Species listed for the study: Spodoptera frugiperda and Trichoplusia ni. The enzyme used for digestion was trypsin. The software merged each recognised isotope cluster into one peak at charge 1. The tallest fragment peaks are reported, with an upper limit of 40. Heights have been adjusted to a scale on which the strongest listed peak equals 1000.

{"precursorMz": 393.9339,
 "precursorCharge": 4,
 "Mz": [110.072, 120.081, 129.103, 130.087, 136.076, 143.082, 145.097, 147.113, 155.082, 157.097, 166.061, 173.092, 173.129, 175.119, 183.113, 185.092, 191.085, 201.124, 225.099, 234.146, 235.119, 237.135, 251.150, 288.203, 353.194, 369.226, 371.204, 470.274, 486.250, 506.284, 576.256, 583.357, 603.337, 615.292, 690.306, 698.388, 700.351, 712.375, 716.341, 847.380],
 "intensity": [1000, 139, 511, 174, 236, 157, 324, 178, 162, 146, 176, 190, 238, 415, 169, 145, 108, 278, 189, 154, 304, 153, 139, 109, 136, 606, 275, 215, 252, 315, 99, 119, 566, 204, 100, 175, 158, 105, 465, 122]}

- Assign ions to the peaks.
  147.11: y1, 234.15: y2, 371.20: y3, 470.27: y4, 583.36: y5, 698.39: y6, 129.10: y1-H2O, 130.09: y1-NH3, 353.19: y3-H2O, 110.07: imm H

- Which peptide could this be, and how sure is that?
  M(ox)C(cam)HETTVDIVHSK
Posterior probability: 99%

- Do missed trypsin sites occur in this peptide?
  Zero missed sites.

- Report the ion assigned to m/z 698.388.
  It is y6 at m/z 698.388: the last 6 residues (DIVHSK), charge 1+.

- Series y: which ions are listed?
  y1, y2, y3, y4, y5 and y6.